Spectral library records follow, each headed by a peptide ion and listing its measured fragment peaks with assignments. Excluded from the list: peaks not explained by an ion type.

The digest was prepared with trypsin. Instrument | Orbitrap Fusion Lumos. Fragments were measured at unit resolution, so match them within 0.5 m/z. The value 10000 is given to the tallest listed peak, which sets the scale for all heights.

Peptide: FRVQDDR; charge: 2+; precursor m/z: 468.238
[175.1,1640] [y1]  [287.3,887] [b2-NH3]
[290.2,5757] [y2]  [386.3,645] [b3-NH3]
[394.5,1932] [y6^2]  [403.3,511] [b3]
[533.3,683] [y4]  [632.4,1912] [y5]
[646.4,10000] [b5]  [761.4,3433] [b6]
Conf.: 98%